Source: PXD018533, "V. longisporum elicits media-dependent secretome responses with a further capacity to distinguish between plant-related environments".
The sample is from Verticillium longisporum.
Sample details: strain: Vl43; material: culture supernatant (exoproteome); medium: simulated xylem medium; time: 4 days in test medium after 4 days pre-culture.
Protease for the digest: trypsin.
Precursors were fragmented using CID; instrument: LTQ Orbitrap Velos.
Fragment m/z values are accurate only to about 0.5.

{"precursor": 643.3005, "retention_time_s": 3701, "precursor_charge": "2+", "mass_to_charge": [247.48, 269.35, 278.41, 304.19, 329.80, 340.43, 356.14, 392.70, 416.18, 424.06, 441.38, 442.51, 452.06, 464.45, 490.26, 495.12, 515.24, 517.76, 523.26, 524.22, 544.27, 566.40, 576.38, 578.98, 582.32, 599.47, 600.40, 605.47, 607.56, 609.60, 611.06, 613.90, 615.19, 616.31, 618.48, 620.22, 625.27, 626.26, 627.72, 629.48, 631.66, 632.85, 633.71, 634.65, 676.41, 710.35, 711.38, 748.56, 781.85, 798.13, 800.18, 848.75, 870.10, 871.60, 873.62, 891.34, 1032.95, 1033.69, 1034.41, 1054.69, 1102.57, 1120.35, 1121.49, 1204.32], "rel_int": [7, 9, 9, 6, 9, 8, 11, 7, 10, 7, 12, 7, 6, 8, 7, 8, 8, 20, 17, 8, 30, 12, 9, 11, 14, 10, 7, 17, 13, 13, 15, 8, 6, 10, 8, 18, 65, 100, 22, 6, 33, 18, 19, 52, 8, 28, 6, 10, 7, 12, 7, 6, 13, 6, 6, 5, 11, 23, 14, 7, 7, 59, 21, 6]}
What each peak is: [(416.18, "y(3) +YSF"), (611.06, "b(5)"), (710.35, "b(6) +V"), (870.10, "b(7) +C(cam)"), (1120.35, "b(9) +YS"), (711.38, "b(6) isotope"), (1121.49, "b(9) isotope")]
Peptide candidates:
1) VPLWDVC(cam)YSF, probability 0.95
Molecular formula: C62H84N12O16S
Theoretical neutral mass: 1284.5849 Da
Error: +1.2 ppm
Intensity explained: 16%
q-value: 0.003
Observed mass: 1284.586 Da
Residues whose order the peaks leave open: V1-D5, Y8-S9